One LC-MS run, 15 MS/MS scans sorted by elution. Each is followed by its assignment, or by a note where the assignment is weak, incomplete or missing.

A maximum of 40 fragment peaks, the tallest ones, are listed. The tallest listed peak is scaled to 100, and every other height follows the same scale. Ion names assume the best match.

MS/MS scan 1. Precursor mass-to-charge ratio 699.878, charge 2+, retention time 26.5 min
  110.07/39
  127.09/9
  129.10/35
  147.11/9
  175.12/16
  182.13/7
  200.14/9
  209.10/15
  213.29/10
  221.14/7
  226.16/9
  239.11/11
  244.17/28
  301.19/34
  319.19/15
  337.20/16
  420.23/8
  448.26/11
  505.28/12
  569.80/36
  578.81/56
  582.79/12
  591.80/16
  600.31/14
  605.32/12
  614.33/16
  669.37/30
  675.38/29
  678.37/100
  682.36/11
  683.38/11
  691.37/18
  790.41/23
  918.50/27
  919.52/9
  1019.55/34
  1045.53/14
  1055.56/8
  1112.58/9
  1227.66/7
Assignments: none made
Top hit: no peptide assigned
Measured neutral mass: 1397.741 Da

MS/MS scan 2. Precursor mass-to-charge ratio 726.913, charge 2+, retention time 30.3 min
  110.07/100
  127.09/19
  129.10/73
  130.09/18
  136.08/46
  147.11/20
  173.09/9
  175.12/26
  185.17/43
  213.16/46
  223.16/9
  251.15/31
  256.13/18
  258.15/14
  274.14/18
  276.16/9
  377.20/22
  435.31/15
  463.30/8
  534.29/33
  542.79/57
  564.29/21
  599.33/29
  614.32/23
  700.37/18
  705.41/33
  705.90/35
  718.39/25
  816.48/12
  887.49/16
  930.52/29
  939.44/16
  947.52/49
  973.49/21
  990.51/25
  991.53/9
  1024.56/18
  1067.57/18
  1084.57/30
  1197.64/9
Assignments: 147.11 is y1 +K | 276.16 is y2 +E | 377.20 is y3 +T | 947.52 is y9 | 1084.57 is y10 +H | 542.79 is y10²⁺ | 1197.64 is y11 +L | 599.33 is y11²⁺ | 129.10 is y1-H2O | 130.09 is y1-NH3 | 258.15 is y2-H2O | 930.52 is b9-H2O | 718.39 is prec-NH3²⁺ | 223.16 is internal-LH-CO | 251.15 is internal-LH | 110.07 is imm(H)
Top hit: [Carbamyl]-VILHGNTGLKTEK - 0.45 / VILHGNTGLK[Carbamyl]TEK - 0.30
Positional isomers that this scan does not fully resolve.
Measured neutral mass: 1451.811 Da

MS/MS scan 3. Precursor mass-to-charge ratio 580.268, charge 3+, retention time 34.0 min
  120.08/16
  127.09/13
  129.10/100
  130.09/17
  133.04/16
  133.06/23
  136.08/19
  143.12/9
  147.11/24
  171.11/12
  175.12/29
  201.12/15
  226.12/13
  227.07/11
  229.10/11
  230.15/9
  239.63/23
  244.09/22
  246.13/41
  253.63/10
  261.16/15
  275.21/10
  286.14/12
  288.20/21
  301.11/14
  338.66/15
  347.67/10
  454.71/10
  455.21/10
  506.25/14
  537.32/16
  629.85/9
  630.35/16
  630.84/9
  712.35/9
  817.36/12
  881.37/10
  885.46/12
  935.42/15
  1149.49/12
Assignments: 175.12 is y1 +R | 881.37 is y7 | 244.09 is b2 +DQ | 301.11 is b3 +G | 817.36 is y7-CH4SO | 227.07 is b2-NH3
Top hit: DQGIDVTKDNM[Oxidation]AMQR via the M+1 peak - 0.40 / DQGIDVTKDNMAM[Oxidation]QR via the M+1 peak - 0.25
Positional isomers that this scan does not fully resolve.
Measured neutral mass: 1737.782 Da (M+1 peak)

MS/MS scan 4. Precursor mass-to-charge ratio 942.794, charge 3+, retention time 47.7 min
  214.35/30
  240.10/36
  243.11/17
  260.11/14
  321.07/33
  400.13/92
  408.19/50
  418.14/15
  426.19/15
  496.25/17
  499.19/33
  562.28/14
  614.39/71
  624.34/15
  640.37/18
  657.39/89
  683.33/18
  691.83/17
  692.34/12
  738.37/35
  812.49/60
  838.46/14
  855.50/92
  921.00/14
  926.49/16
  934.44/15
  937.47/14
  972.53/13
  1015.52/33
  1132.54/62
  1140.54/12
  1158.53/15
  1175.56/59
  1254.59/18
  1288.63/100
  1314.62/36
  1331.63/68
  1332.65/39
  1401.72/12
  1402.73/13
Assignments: 657.39 is y5 | 855.50 is y7 +PT | 1015.52 is y8 +C[Carbamidomethyl] | 1175.56 is y9 +C[Carbamidomethyl] | 1331.63 is y11 +GV | 418.14 is b3 +EQC[Carbamidomethyl] | 1140.54 is b10 | 1254.59 is b11 +N | 691.83 is b12²⁺ +Q | 640.37 is y5-NH3 | 838.46 is y7-NH3 | 1158.53 is y9-NH3 | 1314.62 is y11-NH3 | 240.10 is b2-H2O | 400.13 is b3-H2O | 499.19 is b4-H2O | 937.47 is b8-H2O | 243.11 is internal-NQ | 260.11 is internal-C[Carbamidomethyl]V | 321.07 is internal-C[Carbamidomethyl]C[Carbamidomethyl] | 496.25 is internal-PVNNA
Top hit: EQC[Carbamidomethyl]VKPVNNANQLGVC[Carbamidomethyl]C[Carbamidomethyl]PTPK[Carbamyl]LEK - 0.40
Measured neutral mass: 2825.360 Da

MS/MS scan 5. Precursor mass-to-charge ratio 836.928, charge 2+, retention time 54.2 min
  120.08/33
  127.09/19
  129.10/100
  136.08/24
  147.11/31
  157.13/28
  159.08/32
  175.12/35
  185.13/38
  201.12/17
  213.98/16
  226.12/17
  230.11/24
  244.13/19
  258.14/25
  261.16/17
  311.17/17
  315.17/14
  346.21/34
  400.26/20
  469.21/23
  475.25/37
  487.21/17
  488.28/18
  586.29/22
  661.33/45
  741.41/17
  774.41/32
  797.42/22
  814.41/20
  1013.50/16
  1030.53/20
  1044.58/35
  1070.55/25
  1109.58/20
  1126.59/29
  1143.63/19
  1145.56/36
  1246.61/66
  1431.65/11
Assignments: 147.11 is y1 +K | 261.16 is y2 +N | 488.28 is y4 +NI | 159.08 is b2 +TG | 230.11 is b3 +A | 487.21 is b6 +EGA | 586.29 is b7 +V | 814.41 is b9 +LD | 129.10 is y1-H2O | 244.13 is y2-NH3 | 1070.55 is y9-NH3 | 469.21 is b6-H2O
Top hit: TGAEGAVLDEAK[Carbamyl]NINK - 0.75
Measured neutral mass: 1671.841 Da

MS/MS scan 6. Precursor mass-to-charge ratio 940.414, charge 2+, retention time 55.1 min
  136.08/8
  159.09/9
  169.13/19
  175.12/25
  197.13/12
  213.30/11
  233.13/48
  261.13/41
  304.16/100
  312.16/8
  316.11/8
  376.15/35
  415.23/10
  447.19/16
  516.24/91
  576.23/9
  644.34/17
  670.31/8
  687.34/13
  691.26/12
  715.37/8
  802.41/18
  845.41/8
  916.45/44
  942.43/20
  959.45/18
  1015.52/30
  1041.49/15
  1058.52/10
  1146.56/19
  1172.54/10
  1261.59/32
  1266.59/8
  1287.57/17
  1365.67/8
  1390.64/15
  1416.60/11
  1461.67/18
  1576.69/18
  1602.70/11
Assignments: 175.12 is y1 +R | 304.16 is y2 +E | 516.24 is y4 +PD | 687.34 is y5 +K[Carbamyl] | 845.41 is y7 +SA | 959.45 is y8 +N | 1058.52 is y9 +V | 261.13 is b2 +M[Oxidation]L | 376.15 is b3 +D | 447.19 is b4 +A | 576.23 is b5 +E | 691.26 is b6 +D | 670.31 is y5-NH3 | 942.43 is y8-NH3 | 1041.49 is y9-NH3 | 1172.54 is y10-NH3 | 1287.57 is y11-NH3 | 1416.60 is y12-NH3 | 197.13 is b2-CH4SO | 312.16 is b3-CH4SO | 233.13 is a2 | 316.11 is internal-DAE
Top hit: M[Oxidation]LDAEDMVNSAK[Carbamyl]PDER - 0.40
Measured neutral mass: 1878.813 Da

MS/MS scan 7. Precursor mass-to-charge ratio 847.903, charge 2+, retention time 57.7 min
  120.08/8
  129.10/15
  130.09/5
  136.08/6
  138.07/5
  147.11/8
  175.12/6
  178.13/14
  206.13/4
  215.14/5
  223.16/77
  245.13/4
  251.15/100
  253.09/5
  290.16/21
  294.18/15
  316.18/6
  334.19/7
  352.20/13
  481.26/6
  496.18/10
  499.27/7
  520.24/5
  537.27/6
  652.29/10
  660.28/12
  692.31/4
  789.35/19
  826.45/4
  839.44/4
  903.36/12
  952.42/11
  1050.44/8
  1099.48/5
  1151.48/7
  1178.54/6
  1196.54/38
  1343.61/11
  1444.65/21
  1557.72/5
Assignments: 147.11 is y1 +K | 294.18 is y2 +F | 537.27 is y4 +QD | 652.29 is y5 +D | 789.35 is y6 +H | 952.42 is y7 +Y | 1099.48 is y8 +F | 1196.54 is y9 +P | 1343.61 is y10 +F | 1444.65 is y11 +T | 251.15 is b2 +HL | 352.20 is b3 +T | 499.27 is b4 +F | 129.10 is y1-H2O | 130.09 is y1-NH3 | 520.24 is y4-NH3 | 334.19 is b3-H2O | 481.26 is b4-H2O | 692.31 is b11-H2O²⁺ | 223.16 is a2 | 215.14 is internal-LT | 245.13 is internal-FP | 253.09 is internal-HD | 496.18 is internal-HDQD | 660.28 is internal-PFYHD | 120.08 is imm(F) | 136.08 is imm(Y)
Top hit: HLTFPFYHDQDFK - 0.75
Measured neutral mass: 1693.791 Da

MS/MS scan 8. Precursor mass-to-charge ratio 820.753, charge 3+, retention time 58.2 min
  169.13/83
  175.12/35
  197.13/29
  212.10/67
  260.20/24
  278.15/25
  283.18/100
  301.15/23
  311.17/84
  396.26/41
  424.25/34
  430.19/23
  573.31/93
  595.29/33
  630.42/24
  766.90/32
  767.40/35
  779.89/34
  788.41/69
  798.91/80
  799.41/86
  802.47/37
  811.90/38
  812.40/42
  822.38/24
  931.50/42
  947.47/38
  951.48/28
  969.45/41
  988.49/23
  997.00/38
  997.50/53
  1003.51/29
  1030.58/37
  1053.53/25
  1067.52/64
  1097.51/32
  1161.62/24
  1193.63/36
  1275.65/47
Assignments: none made
Top hit: no reliable match
Measured neutral mass: 2459.237 Da

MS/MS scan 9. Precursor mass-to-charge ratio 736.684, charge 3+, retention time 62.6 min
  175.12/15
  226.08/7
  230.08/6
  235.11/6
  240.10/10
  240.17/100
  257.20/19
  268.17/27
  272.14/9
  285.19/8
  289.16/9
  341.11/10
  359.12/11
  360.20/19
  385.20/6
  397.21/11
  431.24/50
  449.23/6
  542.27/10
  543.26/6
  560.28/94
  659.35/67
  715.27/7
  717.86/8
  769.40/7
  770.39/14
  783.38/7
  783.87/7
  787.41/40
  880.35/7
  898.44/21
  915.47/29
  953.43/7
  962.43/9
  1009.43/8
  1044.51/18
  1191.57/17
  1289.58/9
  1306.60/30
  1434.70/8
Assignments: 175.12 is y1 +R | 289.16 is y2 +N | 360.20 is y3 +A | 431.24 is y4 +A | 560.28 is y5 +E | 659.35 is y6 +V | 787.41 is y7 +Q | 915.47 is y8 +Q | 1044.51 is y9 +E | 1191.57 is y10 +F | 1306.60 is y11 +D | 1434.70 is y12 +K | 717.86 is y12²⁺ | 783.38 is y13²⁺ +M | 962.43 is y16²⁺ +END | 285.19 is b2 +K[Carbamyl]L | 272.14 is y2-NH3 | 542.27 is y5-H2O | 769.40 is y7-H2O | 770.39 is y7-NH3 | 385.20 is y7-H2O²⁺ | 898.44 is y8-NH3 | 449.23 is y8-H2O²⁺ | 1289.58 is y11-NH3 | 953.43 is y16-H2O²⁺ | 268.17 is b2-NH3 | 397.21 is b3-NH3 | 257.20 is a2 | 230.08 is internal-ND | 341.11 is internal-END-H2O | 359.12 is internal-END
Top hit: K[Carbamyl]LENDMKDFEQQVEAANR - 0.65 / [Carbamyl]-KLENDMKDFEQQVEAANR - 0.25
Positional isomers that this scan does not fully resolve.
Protein's organism: Dreissena polymorpha | Measured neutral mass: 2207.030 Da

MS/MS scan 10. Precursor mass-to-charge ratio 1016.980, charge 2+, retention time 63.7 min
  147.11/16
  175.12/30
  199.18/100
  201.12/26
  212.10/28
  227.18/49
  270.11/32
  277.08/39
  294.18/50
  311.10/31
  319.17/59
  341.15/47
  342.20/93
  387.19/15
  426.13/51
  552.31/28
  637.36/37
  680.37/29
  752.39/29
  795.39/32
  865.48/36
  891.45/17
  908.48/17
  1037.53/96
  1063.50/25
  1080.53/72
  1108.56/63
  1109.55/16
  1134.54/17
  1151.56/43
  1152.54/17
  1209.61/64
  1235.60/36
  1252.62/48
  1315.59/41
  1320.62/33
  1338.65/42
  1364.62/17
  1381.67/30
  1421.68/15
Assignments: 147.11 is y1 +K | 294.18 is y2 +F | 552.31 is y4 +SK[Carbamyl] | 680.37 is y5 +Q | 795.39 is y6 +D | 908.48 is y7 +I | 1080.53 is y9 +GD | 1151.56 is y10 +A | 1252.62 is y11 +T | 1381.67 is y12 +E | 227.18 is b2 +LI | 342.20 is b3 +D | 891.45 is y7-NH3 | 1063.50 is y9-NH3 | 1134.54 is y10-NH3 | 1235.60 is y11-NH3 | 1364.62 is y12-NH3 | 199.18 is a2 | 277.08 is internal-M[Oxidation]E | 311.10 is internal-YM[Oxidation] | 426.13 is internal-DYM[Oxidation]
Top hit: LIDYM[Oxidation]ETAGDIDQSK[Carbamyl]FK - 0.90
Explained intensity: 54% | Bond coverage: 12 of 16 | Protein's organism: Dreissena polymorpha | Measured neutral mass: 2031.945 Da | Residues the ladder does not order: Y4-M5, G9-D10, S14-K15

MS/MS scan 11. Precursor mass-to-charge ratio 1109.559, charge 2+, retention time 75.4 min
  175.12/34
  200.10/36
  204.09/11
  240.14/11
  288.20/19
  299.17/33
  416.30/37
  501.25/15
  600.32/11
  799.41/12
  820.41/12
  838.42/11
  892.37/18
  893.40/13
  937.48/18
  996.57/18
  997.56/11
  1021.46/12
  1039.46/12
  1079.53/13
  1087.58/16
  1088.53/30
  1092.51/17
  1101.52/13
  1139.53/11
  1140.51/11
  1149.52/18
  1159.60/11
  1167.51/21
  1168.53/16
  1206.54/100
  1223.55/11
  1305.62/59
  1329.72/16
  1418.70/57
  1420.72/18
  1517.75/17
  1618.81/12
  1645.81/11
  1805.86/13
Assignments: 175.12 is y1 +R | 893.40 is y7 | 1021.46 is y8 +Q | 1092.51 is y9 +A | 1149.52 is y10 +G | 1206.54 is y11 +G | 1305.62 is y12 +V | 1418.70 is y13 +I | 1517.75 is y14 +V | 1645.81 is y15 +Q | 1805.86 is y16 +C[Carbamidomethyl] | 200.10 is b2 +AQ | 299.17 is b3 +V | 799.41 is b7 | 501.25 is internal-QVLC[Carbamidomethyl]
Top hit: AQVLC[Carbamidomethyl]QVIVGGAQEEMSLER via the M+1 peak - 0.99
Explained intensity: 53% | Bond coverage: 13 of 19 | Protein's organism: Dreissena polymorpha | Measured neutral mass: 2217.103 Da (M+1 peak) | Residues the ladder does not order: A1-Q2, E14-E19

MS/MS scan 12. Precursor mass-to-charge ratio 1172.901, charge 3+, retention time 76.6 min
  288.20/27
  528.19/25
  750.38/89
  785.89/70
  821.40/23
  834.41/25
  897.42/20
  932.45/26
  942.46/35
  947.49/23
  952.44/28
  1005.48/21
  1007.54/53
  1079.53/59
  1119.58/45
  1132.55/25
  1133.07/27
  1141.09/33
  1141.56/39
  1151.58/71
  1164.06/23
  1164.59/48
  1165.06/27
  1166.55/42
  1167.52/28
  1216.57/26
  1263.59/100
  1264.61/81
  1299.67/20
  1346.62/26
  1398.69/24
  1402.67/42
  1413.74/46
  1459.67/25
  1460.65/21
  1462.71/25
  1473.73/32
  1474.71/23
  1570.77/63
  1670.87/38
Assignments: 750.38 is y6 | 952.44 is y8 +SD | 1166.55 is y10 +VD | 1263.59 is y11 +P | 1473.73 is y13 +PI | 1570.77 is y14 +P | 785.89 is y14²⁺ | 821.40 is y15²⁺ +A | 1164.59 is y22²⁺
Top hit: EMPNLKSEEEFPTLGGNAPPIPVDSDPTTFER via the M+2 peak - 0.85
Explained intensity: 32% | Bond coverage: 8 of 31 | Measured neutral mass: 3515.681 Da (M+2 peak) | Residues the ladder does not order: E1-E10, F11-N17, P20-I21, V23-D24, S25-D26, P27-R32

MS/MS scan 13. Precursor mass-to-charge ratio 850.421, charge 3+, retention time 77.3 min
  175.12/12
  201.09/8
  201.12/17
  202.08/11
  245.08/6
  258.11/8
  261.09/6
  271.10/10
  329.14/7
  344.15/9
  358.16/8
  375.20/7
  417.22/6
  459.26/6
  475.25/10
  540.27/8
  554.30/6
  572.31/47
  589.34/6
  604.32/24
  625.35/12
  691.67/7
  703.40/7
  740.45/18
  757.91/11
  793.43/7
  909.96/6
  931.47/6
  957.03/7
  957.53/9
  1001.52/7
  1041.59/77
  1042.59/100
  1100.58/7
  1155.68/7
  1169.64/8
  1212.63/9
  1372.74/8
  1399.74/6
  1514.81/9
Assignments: 175.12 is y1 +R | 417.22 is y4 +GQG | 740.45 is y7 +PLI | 1372.74 is y13 | 1514.81 is y15 +AA | 757.91 is y15²⁺ | 957.03 is y19²⁺ | 261.09 is b2 +ME | 957.53 is y19²⁺+i
Top hit: MEC[Carbamidomethyl]TLGELVAAGGNFEKPLIGQGR via the M+2 peak - 0.85
Explained intensity: 16% | Bond coverage: 7 of 23 | Protein's organism: Dreissena polymorpha | Measured neutral mass: 2548.241 Da (M+2 peak) | Residues the ladder does not order: M1-E2, C3-L5, G6-V9, G12-K17, P18-I20, G21-G23

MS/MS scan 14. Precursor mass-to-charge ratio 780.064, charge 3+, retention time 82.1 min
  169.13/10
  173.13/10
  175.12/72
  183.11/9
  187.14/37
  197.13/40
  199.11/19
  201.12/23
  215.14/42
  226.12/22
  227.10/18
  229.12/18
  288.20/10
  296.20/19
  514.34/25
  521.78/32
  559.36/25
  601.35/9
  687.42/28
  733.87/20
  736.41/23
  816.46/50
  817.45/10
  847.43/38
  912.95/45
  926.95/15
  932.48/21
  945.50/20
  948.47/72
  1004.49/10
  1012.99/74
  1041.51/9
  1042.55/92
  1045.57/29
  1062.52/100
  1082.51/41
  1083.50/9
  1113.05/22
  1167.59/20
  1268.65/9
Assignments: none made
Top hit: unknown
Measured neutral mass: 2337.170 Da

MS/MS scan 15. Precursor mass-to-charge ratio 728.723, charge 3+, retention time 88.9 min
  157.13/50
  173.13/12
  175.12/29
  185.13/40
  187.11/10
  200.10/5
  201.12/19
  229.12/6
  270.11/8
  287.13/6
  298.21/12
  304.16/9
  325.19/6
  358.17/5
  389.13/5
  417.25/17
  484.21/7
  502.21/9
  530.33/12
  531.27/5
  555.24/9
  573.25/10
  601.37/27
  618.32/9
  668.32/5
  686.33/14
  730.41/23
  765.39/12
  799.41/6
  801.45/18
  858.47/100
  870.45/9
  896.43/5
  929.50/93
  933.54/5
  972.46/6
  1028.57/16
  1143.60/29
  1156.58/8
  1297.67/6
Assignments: none made
Top hit: unidentified
Measured neutral mass: 2183.147 Da

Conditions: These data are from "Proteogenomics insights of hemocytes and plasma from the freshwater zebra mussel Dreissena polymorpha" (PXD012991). Sample organism: Dreissena polymorpha. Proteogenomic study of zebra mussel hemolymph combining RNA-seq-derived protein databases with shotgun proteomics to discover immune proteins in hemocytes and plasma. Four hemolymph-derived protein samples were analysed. The enzyme used for digestion was trypsin. Data acquired on Q Exactive.